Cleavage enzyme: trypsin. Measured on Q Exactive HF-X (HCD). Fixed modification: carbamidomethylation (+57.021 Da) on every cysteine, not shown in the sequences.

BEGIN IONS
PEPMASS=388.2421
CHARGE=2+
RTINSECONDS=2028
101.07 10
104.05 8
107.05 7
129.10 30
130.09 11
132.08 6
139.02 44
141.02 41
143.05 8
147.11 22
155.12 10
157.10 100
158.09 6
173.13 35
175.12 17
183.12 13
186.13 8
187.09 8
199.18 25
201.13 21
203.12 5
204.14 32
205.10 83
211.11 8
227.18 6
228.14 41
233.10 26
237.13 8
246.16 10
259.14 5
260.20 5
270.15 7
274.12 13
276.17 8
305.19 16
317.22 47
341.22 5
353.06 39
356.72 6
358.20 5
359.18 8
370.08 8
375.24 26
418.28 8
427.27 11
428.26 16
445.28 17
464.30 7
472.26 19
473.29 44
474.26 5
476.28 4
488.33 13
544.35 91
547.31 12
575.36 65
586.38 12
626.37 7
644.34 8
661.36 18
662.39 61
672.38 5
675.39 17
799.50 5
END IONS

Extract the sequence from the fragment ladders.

Precursor m/z 388.2421 at 2+ works out to 774.470 Da neutral mass.

y series, read from the C-terminus, beginning at water plus a proton (19.018):
y1 175.12: +156.10 = R
y2 276.17: +101.05 = T
y3 375.24: +99.07 = V
y4 488.33: +113.09 = L/I
y5 575.36: +87.03 = S
y6 662.39: +87.03 = S
From the final y ion to the whole peptide (MH+): 113.09 = L/I

We match the spectrum to LSSLVTR, calculated mass 774.460 Da. The mass differences alone cannot distinguish L from I.

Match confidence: 95%
Assignments:
- y1-NH3, 158.09
- a2, 173.13
- y1, 175.12
- b2-H2O, 183.12
- b2, 201.13
- y2-NH3, 259.14
- b3-H2O, 270.15
- y2, 276.17
- y3, 375.24
- y4, 488.33
- y5, 575.36
- y6, 662.39
Further peaks fit a co-eluting peptide: TMVQIGK (2+), giving y1 147.11, y2 204.14, b2 233.10, y3 317.22, y4 445.28, y5 544.35, y6 675.39